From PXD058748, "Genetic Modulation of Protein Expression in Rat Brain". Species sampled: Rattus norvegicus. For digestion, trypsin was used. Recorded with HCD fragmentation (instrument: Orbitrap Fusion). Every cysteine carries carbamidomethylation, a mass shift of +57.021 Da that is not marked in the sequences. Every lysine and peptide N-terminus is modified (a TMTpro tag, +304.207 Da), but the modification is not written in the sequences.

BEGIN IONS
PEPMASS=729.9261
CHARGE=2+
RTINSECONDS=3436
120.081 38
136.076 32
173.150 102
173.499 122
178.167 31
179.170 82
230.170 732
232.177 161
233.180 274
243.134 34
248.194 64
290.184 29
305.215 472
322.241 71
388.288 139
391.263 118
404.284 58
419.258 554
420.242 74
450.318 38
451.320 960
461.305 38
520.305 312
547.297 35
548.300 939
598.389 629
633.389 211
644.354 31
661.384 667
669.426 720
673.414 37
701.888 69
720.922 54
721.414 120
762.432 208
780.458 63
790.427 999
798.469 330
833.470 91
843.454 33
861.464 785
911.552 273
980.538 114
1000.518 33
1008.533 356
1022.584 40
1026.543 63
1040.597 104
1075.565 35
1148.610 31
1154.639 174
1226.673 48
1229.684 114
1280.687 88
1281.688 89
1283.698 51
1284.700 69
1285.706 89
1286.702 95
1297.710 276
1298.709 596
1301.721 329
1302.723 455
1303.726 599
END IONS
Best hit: NELEAFK
Chance of being right: 99%
Elemental formula: C54[13C]14H109N11[15N]4O19 | Precursor mass error: +0.1 ppm | Bonds covered: 6 of 6 | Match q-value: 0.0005 | From protein: Hsp90 co-chaperone Cdc37-like 1 (Cdc37l1, Q5XIC3) | Residues: 260-266 | Taxon: Rattus norvegicus
Fragment annotation: F immonium (120.081), EL internal (243.134), cleaved tag (305.215), a1 (391.263), b1 (419.258), y1 (451.320), a2 (520.305), b2 (548.300), y2 (598.389), a3 (633.389), b3-NH3 (644.354), b3 (661.384), y3 (669.426), precursor-H2O++ (720.922), precursor-NH3++ (721.414), a4 (762.432), y4-H2O (780.458), b4 (790.427), y4 (798.469), a5 (833.470), b5-H2O (843.454), b5 (861.464), y5 (911.552), a6 (980.538), b6 (1008.533), y6-H2O (1022.584), y6 (1040.597)